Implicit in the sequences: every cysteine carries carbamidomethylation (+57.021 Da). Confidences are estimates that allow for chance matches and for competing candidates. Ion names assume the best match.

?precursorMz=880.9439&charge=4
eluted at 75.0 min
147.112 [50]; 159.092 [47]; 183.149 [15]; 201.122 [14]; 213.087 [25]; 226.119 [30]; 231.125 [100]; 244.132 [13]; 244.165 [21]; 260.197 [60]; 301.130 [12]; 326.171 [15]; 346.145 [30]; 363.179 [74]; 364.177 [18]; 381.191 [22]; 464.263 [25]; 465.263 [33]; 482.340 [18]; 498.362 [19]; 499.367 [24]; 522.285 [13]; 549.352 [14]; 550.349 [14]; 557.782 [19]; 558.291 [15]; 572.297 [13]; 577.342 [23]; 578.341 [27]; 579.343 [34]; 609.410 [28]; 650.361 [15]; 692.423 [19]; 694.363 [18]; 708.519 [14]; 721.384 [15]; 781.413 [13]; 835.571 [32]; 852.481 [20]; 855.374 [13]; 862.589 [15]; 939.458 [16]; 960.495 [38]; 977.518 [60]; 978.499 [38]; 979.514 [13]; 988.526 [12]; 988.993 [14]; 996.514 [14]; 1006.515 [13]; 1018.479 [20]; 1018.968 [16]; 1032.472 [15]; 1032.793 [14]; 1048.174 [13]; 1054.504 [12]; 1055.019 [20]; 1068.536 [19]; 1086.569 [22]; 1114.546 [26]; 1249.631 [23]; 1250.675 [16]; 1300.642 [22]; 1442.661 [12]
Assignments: 147.11 y1+, 260.20 y2+, 522.29 y4+, 650.36 y6+, 721.38 y7+, 977.52 y10+, 1114.55 y11+, 557.78 y11++, 1300.64 y12+, 1018.48 y19++, 244.13 b2+, 381.19 b3+, 988.99 b18++, 1054.50 b19++, 960.50 y10-NH3+, 226.12 b2-H2O+, 363.18 b3-H2O+, 326.17 internal PDL, 159.09 imm. W
Leading candidate: DKHPDLPLAVYHVSGEFAMLWHGAQAGAFDLK
ID confidence: 0.90
Chemical formula: C163H238N42O44S
Explained intensity: 38%
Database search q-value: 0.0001
Source protein: Delta-aminolevulinic acid dehydratase (ALAD, P13716)
Protein positions: 266-297

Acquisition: organism=Homo sapiens. Ejaculate split; centrifugation separated seminal plasma and PBS-washed spermatozoa. SDS lysis, 1D-gel concentration, in-gel trypsin digestion. Nano-LC (Ultimate 3000) on a Q Exactive HF Orbitrap, label-free shotgun. The sample: material: seminal plasma; clinical group: healthy normozoospermic fertile. The protease here was trypsin. The instrument in this experiment was Q Exactive HF.